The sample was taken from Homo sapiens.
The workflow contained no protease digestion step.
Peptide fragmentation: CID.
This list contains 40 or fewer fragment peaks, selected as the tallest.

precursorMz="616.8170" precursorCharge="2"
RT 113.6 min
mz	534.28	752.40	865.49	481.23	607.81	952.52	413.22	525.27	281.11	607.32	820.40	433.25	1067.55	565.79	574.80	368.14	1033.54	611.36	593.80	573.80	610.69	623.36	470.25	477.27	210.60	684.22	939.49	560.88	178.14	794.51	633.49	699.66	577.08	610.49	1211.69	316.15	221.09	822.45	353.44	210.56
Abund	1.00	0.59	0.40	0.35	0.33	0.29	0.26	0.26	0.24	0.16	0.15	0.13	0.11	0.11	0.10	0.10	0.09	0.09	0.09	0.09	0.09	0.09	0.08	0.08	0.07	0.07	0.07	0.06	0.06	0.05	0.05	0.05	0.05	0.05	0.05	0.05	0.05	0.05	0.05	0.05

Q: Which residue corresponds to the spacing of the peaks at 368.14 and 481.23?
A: The gap comes to 113.09. The residue that fits is leucine or isoleucine (L/I), residue mass 113.08.

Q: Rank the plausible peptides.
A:
1) GAAGRPLELSDF: almost certain

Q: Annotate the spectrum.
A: 281.11 -> y2 | 316.15 -> int(LSD) | 368.14 -> y3 | 413.22 -> b5 | 433.25 -> b9++ | 481.23 -> y4 | 525.27 -> b11-H2O++ | 534.28 -> b11++ | 607.81 -> precursor-H2O++ | 623.36 -> b7 | 752.40 -> b8 | 820.40 -> y7 | 865.49 -> b9 | 952.52 -> b10 | 1033.54 -> y9 | 1067.55 -> b11

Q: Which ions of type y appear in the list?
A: y2, y3, y4, y7 and y9.

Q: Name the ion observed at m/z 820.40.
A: For m/z 820.40, the assignment is y7: the last 7 residues (PLELSDF), charge 1+.

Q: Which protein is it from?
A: Lamina-associated polypeptide 2, isoforms beta/gamma (TMPO, P42167), residues 369 to 380.

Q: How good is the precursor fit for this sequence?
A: A theoretical m/z of 616.8171 puts the error at -0.2 ppm.